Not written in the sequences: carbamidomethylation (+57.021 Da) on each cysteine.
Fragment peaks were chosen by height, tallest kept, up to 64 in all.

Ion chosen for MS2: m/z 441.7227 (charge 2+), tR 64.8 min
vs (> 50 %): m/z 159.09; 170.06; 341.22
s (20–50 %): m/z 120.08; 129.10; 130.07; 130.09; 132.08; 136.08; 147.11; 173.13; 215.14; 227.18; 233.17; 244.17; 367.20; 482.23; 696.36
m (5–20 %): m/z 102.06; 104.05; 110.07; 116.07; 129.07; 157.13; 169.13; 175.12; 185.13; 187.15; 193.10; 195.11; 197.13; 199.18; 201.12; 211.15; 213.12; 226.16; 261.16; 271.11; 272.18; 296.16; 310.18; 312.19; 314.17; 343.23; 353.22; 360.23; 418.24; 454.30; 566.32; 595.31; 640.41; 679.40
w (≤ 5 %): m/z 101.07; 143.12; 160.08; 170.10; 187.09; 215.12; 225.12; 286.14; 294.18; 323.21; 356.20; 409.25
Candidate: WTIDGYK
Probability correct: 99%
Close rivals: none
Modified residues: none | Share of listed intensity explained: 29% | Cleavages seen: 6 of 6 | From protein: Lanosterol 14-alpha demethylase (ERG11, P10613) | Protein positions: 493-499 | Protein's organism: Candida albicans | Neutral mass: 881.431 Da
Fragment matches: immonium W 159.09 | y1 147.11 | y1-H2O 129.10 | immonium Y 136.08 | y1-NH3 130.09 | y3 367.20 | y4 482.23 | y6 696.36 | y5 595.31 | y2 310.18 | int. IDG 286.14

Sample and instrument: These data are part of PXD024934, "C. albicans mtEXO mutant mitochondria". Sample origin: Candida albicans. Experimental condition: material: isolated mitochondria; extract: FASP trypsin digest. The enzyme used for digestion was trypsin. The peptide ions were fragmented by HCD; the mass spectrometer was LTQ Orbitrap Elite.